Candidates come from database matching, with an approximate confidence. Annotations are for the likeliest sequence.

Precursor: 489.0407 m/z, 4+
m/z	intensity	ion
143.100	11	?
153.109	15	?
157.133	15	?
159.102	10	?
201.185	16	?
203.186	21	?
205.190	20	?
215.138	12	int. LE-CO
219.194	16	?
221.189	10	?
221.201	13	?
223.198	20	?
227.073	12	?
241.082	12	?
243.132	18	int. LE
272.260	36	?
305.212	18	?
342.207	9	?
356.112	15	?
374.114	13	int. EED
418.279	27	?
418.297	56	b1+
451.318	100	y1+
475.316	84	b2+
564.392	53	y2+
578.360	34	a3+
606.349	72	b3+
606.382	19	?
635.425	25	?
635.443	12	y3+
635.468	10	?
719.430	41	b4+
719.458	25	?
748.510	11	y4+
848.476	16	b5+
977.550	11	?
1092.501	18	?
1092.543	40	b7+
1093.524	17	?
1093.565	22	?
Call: (itraq8)-LGMLEEDLIALK(itraq8)
Certainty: 99%
Chemical formula: C74[13C]14H153N19[15N]2O25S; Theoretical neutral mass: 1952.1478 Da; Error: -7.2 ppm; Share of listed intensity explained: 56%; Cleavages seen: 10 of 11; From protein: 3-hydroxyisobutyryl-CoA hydrolase (HIBCH, A0ABI7ZCK7); Protein positions: 222-233; Neutral mass: 1952.134 Da; Order not fixed by the main ion series: E6-D7

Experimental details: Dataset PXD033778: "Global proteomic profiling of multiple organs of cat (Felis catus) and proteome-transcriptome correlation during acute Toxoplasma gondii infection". The biological source of the sample is Felis catus. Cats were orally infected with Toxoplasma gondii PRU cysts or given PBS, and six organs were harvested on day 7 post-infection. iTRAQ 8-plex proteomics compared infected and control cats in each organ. Recorded for this sample: time: 7 days post-infection. Peptides were produced with trypsin as the protease. The data come from TripleTOF 5600.